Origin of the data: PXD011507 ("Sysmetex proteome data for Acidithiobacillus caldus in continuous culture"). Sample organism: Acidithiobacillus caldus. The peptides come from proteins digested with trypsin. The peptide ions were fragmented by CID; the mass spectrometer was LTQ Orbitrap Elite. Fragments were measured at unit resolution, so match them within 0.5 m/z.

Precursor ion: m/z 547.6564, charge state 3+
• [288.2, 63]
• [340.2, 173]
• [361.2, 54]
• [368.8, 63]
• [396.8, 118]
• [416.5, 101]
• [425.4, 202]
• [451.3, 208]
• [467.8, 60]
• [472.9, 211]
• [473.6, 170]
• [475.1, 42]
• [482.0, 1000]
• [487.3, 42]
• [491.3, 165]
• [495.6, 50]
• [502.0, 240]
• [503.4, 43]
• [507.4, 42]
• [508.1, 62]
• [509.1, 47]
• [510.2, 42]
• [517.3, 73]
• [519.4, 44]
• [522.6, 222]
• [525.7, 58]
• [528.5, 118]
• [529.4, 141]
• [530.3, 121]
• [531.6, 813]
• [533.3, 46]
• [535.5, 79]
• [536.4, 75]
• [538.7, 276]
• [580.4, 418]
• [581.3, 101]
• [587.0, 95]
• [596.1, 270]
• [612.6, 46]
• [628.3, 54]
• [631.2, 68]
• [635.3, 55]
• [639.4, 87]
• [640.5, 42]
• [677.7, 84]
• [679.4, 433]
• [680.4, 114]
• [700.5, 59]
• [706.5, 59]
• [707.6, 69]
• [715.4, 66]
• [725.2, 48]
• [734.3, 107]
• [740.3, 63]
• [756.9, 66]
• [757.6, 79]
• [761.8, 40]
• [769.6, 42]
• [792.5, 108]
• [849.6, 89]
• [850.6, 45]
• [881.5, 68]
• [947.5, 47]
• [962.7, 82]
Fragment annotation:
- 288.2: y2+
- 340.2: y5++
- 368.8: b8++
- 396.8: y6++
- 416.5: b9-H2O++
- 425.4: b9++
- 451.3: y3+
- 472.9: b10-H2O++
- 482.0: b10++
- 502.0: y8++
- 522.6: b11-H2O++
- 531.6: b11++
- 580.4: y4+
- 581.3: y4+ 13C
- 587.0: b12-H2O++
- 596.1: b12++
- 639.4: b7+
- 640.5: b7+ 13C
- 677.7: b13++
- 679.4: y5+
- 680.4: y5+ 13C
- 706.5: y12++
- 734.3: b14++
- 792.5: y6+
- 849.6: b9+
- 850.6: b9+ 13C
- 962.7: b10+
Top hit: GATGRPVPLLVEYLR
Match probability: 0.99
Not ruled out: none close
PTMs: none; Calculated monoisotopic mass: 1639.9410 Da; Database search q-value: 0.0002; Organism: Acidithiobacillus caldus; Measured neutral mass: 1639.947 Da; Stretches of unproven order: G1-T3, G4-V7